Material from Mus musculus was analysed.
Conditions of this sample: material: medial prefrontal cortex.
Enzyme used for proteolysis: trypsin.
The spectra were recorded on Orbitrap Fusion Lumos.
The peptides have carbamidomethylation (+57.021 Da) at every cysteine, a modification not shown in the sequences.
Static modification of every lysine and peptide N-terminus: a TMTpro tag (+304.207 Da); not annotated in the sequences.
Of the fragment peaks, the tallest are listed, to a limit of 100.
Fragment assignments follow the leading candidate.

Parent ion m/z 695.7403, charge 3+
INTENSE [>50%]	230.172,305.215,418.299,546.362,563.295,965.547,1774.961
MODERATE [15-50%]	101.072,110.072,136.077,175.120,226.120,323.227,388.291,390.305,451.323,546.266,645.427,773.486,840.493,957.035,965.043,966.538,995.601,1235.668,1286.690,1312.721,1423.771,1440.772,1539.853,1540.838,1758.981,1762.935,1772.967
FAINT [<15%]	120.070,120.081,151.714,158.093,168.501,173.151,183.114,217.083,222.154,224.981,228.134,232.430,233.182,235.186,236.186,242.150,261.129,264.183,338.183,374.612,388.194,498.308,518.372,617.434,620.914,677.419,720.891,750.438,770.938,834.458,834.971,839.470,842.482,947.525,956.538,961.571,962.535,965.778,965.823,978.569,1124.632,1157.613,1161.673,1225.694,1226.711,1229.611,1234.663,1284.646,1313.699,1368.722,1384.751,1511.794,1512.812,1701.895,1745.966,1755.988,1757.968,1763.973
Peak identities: 175.120 = y1, 338.183 = y2, 563.295 = y4, 995.601 = y5, 498.308 = y5²⁺, 1124.632 = y6, 1225.694 = y7, 1312.721 = y8, 1440.772 = y9, 720.891 = y9²⁺, 1539.853 = y10, 834.458 = y11²⁺, 418.299 = b1, 546.362 = b2, 645.427 = b3, 773.486 = b4, 961.571 = b6, 158.093 = y1-NH3, 546.266 = y4-NH3, 978.569 = y5-NH3, 1423.771 = y9-NH3, 947.525 = b11-NH3²⁺, 390.305 = a1, 518.372 = a2, 617.434 = a3, 750.438 = internal-STEK, 101.072 = immonium Q, 136.077 = immonium Y, 305.215 = tag ion
Matches: {"LQVQSTEKPQYR": 0.99}
PTMs: only the fixed ones
Molecular formula: C80[13C]14H155N21[15N]4O27
Theoretical neutral mass: 2084.1875 Da
Cleavages seen: 10 of 11
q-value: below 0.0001
Source protein: Mitochondrial basic amino acids transporter (Slc25a29, Q8BL03)
Location: 29-40
Neutral mass: 2084.199 Da